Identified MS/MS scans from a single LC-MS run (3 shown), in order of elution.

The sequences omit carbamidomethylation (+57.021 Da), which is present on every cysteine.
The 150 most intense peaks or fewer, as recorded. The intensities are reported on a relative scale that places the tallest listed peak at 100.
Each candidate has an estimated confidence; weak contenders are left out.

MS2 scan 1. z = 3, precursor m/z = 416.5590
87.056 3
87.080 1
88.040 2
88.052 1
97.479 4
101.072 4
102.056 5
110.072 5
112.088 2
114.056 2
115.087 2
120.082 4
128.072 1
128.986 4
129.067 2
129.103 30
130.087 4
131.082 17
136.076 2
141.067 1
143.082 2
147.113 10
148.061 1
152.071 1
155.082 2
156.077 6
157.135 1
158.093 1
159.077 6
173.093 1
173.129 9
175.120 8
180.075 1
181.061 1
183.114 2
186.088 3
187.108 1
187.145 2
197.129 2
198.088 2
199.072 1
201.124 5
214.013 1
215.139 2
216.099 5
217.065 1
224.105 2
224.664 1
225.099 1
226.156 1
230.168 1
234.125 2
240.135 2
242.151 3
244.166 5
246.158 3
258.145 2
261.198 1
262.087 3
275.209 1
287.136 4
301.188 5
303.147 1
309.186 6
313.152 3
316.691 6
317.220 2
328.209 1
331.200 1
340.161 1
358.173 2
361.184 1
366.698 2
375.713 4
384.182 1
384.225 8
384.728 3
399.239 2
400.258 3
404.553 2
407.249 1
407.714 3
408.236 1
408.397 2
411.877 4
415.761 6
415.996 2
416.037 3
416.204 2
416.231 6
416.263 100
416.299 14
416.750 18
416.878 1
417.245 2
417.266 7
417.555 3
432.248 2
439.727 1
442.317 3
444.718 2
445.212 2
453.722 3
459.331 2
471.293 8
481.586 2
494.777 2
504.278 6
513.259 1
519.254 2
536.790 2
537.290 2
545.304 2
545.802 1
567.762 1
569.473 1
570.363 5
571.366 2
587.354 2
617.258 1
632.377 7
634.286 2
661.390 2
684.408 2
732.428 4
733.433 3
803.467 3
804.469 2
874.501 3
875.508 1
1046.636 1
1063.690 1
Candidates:
1. SATNAAASDALKK: 0.99
Elemental formula: C51H90N16O20
Monoisotopic mass: 1246.6517 Da
Share of listed intensity explained: 20%
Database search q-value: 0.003
Interpreted peaks: 147.113 y1, 275.209 y2, 459.331 y4, 230.168 y4 2+, 661.390 y6, 331.200 y6 2+, 732.428 y7, 803.467 y8, 874.501 y9, 494.777 y10 2+, 545.304 y11 2+, 159.077 b2, 129.103 y1-H2O, 130.087 y1-NH3, 536.790 y11-NH3 2+, 141.067 b2-H2O, 131.082 a2, 87.056 immonium N, 88.040 immonium D, 537.290 y11-NH3 2+ M+1, 545.802 y11 2+ M+1, 733.433 y7 M+1, 804.469 y8 M+1, 875.508 y9 M+1

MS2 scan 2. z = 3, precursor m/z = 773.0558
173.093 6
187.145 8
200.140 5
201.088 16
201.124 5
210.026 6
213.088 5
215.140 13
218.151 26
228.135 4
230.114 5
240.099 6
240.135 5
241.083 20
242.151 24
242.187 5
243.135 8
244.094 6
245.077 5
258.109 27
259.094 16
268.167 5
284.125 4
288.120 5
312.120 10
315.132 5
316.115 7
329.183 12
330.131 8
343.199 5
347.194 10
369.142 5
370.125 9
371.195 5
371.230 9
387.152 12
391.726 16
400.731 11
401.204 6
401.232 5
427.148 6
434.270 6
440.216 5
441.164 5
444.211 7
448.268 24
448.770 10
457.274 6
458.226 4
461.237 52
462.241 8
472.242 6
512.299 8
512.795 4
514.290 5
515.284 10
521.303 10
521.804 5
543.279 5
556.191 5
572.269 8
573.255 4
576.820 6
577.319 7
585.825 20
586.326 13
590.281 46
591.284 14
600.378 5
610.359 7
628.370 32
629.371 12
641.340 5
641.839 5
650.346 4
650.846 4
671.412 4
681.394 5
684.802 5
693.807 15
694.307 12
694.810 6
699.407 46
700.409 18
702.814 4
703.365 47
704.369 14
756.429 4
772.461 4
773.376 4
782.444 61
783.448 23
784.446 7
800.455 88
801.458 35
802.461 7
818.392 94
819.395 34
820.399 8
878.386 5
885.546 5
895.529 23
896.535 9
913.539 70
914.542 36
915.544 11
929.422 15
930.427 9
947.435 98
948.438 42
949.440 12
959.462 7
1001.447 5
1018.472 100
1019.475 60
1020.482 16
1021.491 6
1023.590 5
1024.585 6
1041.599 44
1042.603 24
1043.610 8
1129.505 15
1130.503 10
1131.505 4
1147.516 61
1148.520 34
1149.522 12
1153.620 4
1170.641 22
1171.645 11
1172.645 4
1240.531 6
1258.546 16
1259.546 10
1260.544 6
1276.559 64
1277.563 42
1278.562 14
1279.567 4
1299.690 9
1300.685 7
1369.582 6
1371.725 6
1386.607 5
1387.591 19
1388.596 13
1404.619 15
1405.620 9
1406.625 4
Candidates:
1. KLEGTIGTLQEEAEDLENEAK: 0.99
Elemental formula: C97H161N25O40
Monoisotopic mass: 2316.1333 Da
Share of listed intensity explained: 92%
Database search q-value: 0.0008
Interpreted peaks: 218.151 y2, 347.194 y3, 461.237 y4, 590.281 y5, 703.365 y6, 818.392 y7, 947.435 y8, 1018.472 y9, 1147.516 y10, 1276.559 y11, 1404.619 y12, 702.814 y12 2+, 242.187 b2, 371.230 b3, 699.407 b7, 800.455 b8, 400.731 b8 2+, 913.539 b9, 457.274 b9 2+, 1041.599 b10, 521.303 b10 2+, 1170.641 b11, 585.825 b11 2+, 1299.690 b12, 650.346 b12 2+, 200.140 y2-H2O, 201.124 y2-NH3, 329.183 y3-H2O, 444.211 y4-NH3, 572.269 y5-H2O, 573.255 y5-NH3, 929.422 y8-H2O, 1001.447 y9-NH3, 1129.505 y10-H2O, 1258.546 y11-H2O, 1386.607 y12-H2O, 1387.591 y12-NH3, 693.807 y12-H2O 2+, 681.394 b7-H2O, 782.444 b8-H2O, 391.726 b8-H2O 2+, 895.529 b9-H2O, 448.268 b9-H2O 2+, 1023.590 b10-H2O, 512.299 b10-H2O 2+, 1153.620 b11-NH3, 576.820 b11-H2O 2+, 641.340 b12-H2O 2+, 671.412 a7, 772.461 a8, 885.546 a9, 173.093 int EA-CO, 187.145 int TI-CO, 201.088 int EA, 215.140 int TI, 230.114 int QE-CO, 240.099 int QE-H2O, 241.083 int EE-H2O, 242.151 int LQ, 243.135 int LE, 244.094 int EN, 245.077 int ED, 258.109 int QE, 259.094 int EE, 288.120 int EGT, 312.120 int EEA-H2O, 315.132 int NEA, 316.115 int AED, 330.131 int EEA, 343.199 int TLQ, 369.142 int QEE-H2O, 371.195 int LQE, 387.152 int QEE, 401.204 int LEGT, 472.242 int TLQE, 401.232 b8 2+ M+1, 448.770 b9-H2O 2+ M+1, 462.241 y4 M+1, 521.804 b10 2+ M+1, 577.319 b11-H2O 2+ M+1, 586.326 b11 2+ M+1, 591.284 y5 M+1, 641.839 b12-H2O 2+ M+1, 650.846 b12 2+ M+1, 694.307 y12-H2O 2+ M+1, 694.810 y12-H2O 2+ M+2, 700.409 b7 M+1, 704.369 y6 M+1, 783.448 b8-H2O M+1, 784.446 b8-H2O M+2, 801.458 b8 M+1, 802.461 b8 M+2, 819.395 y7 M+1, 820.399 y7 M+2, 896.535 b9-H2O M+1, 914.542 b9 M+1, 915.544 b9 M+2, 930.427 y8-H2O M+1, 948.438 y8 M+1, 949.440 y8 M+2, 1019.475 y9 M+1, 1020.482 y9 M+2, 1021.491 y9 M+3, 1024.585 b10-H2O M+1, 1042.603 b10 M+1, 1043.610 b10 M+2, 1130.503 y10-H2O M+1, 1131.505 y10-H2O M+2, 1148.520 y10 M+1, 1149.522 y10 M+2, 1171.645 b11 M+1, 1172.645 b11 M+2, 1259.546 y11-H2O M+1, 1260.544 y11-H2O M+2, 1277.563 y11 M+1, 1278.562 y11 M+2, 1279.567 y11 M+3, 1300.685 b12 M+1, 1388.596 y12-NH3 M+1, 1405.620 y12 M+1, 1406.625 y12 M+2

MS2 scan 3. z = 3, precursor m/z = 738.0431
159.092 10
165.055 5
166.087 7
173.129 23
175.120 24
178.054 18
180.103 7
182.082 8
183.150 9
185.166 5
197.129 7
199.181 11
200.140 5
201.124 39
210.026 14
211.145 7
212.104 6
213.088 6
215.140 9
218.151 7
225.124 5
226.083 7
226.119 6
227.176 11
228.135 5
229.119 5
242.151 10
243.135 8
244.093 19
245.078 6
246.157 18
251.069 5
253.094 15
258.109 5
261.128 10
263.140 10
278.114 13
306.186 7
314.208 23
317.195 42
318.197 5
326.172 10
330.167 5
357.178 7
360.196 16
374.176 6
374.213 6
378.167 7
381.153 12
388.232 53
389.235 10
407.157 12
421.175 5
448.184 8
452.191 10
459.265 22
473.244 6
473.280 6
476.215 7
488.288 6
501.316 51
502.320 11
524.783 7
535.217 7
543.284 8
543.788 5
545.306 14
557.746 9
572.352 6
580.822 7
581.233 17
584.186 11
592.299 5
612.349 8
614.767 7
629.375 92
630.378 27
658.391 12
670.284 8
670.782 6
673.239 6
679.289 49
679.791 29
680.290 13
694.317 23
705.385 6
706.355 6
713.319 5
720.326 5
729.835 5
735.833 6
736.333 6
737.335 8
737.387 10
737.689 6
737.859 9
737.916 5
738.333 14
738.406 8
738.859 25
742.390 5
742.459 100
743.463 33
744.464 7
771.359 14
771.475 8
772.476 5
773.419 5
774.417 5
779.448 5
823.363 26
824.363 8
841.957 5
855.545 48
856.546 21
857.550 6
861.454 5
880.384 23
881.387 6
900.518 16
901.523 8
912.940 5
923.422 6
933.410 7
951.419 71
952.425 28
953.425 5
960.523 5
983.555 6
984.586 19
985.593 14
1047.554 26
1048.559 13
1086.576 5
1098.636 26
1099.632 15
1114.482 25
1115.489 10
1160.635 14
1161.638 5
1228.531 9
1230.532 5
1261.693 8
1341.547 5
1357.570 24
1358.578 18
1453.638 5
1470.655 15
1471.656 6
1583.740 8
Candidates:
1. DHQAELEGAYNELLQLAAAR: 0.99
Elemental formula: C95H150N28O33
Monoisotopic mass: 2211.0920 Da
Share of listed intensity explained: 64%
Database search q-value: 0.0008
Interpreted peaks: 175.120 y1, 246.157 y2, 317.195 y3, 388.232 y4, 501.316 y5, 629.375 y6, 742.459 y7, 855.545 y8, 984.586 y9, 1098.636 y10, 1261.693 y11, 253.094 b2, 381.153 b3, 452.191 b4, 581.233 b5, 694.317 b6, 823.363 b7, 880.384 b8, 951.419 b9, 476.215 b9 2+, 1114.482 b10, 557.746 b10 2+, 1228.531 b11, 614.767 b11 2+, 1357.570 b12, 679.289 b12 2+, 1470.655 b13, 735.833 b13 2+, 1583.740 b14, 912.940 b16 2+, 612.349 y6-NH3, 933.410 b9-H2O, 670.284 b12-H2O 2+, 1453.638 b13-NH3, 923.422 a9, 199.181 int LL-CO, 215.140 int EL-CO, 225.124 int EL-H2O, 226.083 int NE-H2O, 227.176 int LL, 242.151 int LQ, 243.135 int EL, 244.093 int NE, 258.109 int EGA, 278.114 int YN, 357.178 int NEL, 407.157 int YNE, 421.175 int EGAY, 318.197 y3 M+1, 389.235 y4 M+1, 502.320 y5 M+1, 630.378 y6 M+1, 670.782 b12-H2O 2+ M+1, 679.791 b12 2+ M+1, 680.290 b12 2+ M+2, 736.333 b13 2+ M+1, 743.463 y7 M+1, 744.464 y7 M+2, 824.363 b7 M+1, 856.546 y8 M+1, 857.550 y8 M+2, 881.387 b8 M+1, 952.425 b9 M+1, 953.425 b9 M+2, 985.593 y9 M+1, 1099.632 y10 M+1, 1115.489 b10 M+1, 1358.578 b12 M+1, 1471.656 b13 M+1

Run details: Cleavage enzyme: trypsin. MS/MS on Q Exactive, fragmentation by HCD.